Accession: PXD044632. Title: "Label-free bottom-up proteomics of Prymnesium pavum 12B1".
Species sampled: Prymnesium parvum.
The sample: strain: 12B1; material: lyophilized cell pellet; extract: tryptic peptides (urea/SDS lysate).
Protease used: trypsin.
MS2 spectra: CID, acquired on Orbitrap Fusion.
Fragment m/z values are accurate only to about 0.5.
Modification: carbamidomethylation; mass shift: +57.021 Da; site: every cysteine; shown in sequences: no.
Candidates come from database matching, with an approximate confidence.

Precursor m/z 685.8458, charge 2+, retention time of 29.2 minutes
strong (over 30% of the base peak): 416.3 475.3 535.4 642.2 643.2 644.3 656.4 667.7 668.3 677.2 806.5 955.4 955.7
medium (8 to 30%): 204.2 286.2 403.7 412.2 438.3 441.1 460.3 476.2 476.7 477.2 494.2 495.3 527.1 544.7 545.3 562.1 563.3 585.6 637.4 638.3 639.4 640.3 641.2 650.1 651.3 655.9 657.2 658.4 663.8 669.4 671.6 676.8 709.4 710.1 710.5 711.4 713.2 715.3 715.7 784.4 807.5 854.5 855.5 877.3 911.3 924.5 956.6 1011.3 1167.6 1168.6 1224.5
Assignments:
ion	m/z
y2	204.2
y4	416.3
y7	715.3
b2	286.2
b6	656.4
b8	854.5
b9	955.7
b11	1167.6
b12	1224.5
b6-H2O	638.3
b6-NH3	639.4
precursor-H2O^2	677.2
b9+i	956.6
b11+i	1168.6
Proposed peptide: [Acetyl]-SRPTTAPTTPDGK
Assignment confidence: very strong, 99%
Runners-up: none
PTMs: acetylation on the N-terminus
Molecular formula: C57H95N17O22
Theoretical neutral mass: 1369.6838 Da
Explained intensity: 27%
Bonds covered: 6 of 12
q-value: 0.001
From protein: Ubiquitin-like domain-containing protein (AB1Y20_016169, A0AB34IE12)
Taxon: Prymnesium parvum
Stretches of unproven order: S1-R2, P3-A6, P7-T8, P10-D11